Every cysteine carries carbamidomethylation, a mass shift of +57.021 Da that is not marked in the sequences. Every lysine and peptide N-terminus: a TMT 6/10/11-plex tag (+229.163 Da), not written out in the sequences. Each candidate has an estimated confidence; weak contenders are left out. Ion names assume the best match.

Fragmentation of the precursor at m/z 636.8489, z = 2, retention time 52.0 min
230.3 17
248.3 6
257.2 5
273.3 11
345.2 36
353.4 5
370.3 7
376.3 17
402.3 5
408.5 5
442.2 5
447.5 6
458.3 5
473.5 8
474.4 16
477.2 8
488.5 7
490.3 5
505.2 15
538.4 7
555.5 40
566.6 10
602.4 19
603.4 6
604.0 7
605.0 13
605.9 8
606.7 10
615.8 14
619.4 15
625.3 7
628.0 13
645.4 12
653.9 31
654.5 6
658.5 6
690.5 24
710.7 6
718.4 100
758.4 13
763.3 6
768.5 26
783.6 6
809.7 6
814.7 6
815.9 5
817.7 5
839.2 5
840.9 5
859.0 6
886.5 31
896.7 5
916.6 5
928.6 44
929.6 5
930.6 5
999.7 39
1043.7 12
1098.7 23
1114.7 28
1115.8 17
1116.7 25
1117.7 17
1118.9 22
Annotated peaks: y4 at 458.3, y5 +P at 555.5, y6 +V at 654.5, y8 +GG at 768.5, y9 +C at 928.6, b1 +D at 345.2, b2 +C at 505.2, b4 +GG at 619.4, b5 +V at 718.4, b7 +PA at 886.5, b8 +L at 999.7, b9 +V at 1098.7, y2-NH3 at 257.2, y3-NH3 at 370.3, y5-NH3 at 538.4, b4-NH3 at 602.4, a2 at 477.2, precursor-H2O++ at 628.0, b4-NH3 13C at 603.4, y9 13C at 929.6
Proposed peptides:
  DCGGVPALVR, 0.99
Modified residues: only the fixed ones
Explained intensity: 50%
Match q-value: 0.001
Species: Mus musculus

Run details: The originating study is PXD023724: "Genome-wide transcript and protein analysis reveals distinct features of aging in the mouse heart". Sample origin: Mus musculus. Sample conditions: strain: Diversity Outbred; material: heart; mixed in run: 10 mice of ages 6, 12 and 18 months, both sexes. Protease for the digest: trypsin. Spectra were acquired by CID fragmentation; the instrument was Orbitrap Fusion. The fragment scans are low resolution (about ±0.5 m/z).